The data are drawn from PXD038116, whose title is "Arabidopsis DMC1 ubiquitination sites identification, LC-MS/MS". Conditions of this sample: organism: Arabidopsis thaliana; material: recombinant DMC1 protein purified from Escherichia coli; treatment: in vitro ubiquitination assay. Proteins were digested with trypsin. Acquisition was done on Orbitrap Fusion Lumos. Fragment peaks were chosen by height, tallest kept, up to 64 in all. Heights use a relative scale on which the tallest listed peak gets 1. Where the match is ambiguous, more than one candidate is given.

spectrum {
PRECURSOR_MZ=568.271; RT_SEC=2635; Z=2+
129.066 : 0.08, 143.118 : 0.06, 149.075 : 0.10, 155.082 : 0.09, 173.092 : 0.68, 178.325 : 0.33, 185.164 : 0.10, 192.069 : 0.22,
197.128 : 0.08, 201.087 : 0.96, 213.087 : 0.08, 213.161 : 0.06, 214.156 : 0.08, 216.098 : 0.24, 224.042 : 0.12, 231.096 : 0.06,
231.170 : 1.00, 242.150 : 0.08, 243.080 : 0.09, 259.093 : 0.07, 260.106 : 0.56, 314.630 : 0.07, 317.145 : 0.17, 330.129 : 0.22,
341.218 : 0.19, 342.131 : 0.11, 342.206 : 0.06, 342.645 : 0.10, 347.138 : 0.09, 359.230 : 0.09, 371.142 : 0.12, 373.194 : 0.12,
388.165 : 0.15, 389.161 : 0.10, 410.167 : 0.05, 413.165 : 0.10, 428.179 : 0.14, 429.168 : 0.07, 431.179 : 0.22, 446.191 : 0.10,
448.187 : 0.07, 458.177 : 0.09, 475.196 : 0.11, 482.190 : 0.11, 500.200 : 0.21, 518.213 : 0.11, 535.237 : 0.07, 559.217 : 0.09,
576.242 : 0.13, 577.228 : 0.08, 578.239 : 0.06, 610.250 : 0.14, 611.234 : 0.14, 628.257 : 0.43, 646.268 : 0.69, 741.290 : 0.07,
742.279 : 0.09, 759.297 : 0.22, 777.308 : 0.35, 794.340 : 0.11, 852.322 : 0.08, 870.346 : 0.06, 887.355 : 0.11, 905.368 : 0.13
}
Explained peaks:
a2 173.092
b2 201.087
internal ET-18 213.087
y2-18 213.161
internal QL-28 214.156
internal SQ 216.098
internal ET 231.096
y2 231.170
internal QL 242.150
internal EE 259.093
internal QM 260.106
internal TSQ 317.145
b3 330.129
y3-18 341.218
y3-17 342.206
internal SQM 347.138
y3 359.230
internal MQL 373.194
internal QMQ 388.165
b4-18 413.165
b4 431.179
internal ETSQ 446.191
internal TSQM 448.187
internal SQMQ 475.196
b5-18 500.200
b5 518.213
b6-18 628.257
b6 646.268
b7-18 759.297
b7 777.308
b8-18 887.355
b8 905.368
Best hit: AEETSQMQLV (prob. 0.99)
Modified residues: none
Intensity explained: 70%
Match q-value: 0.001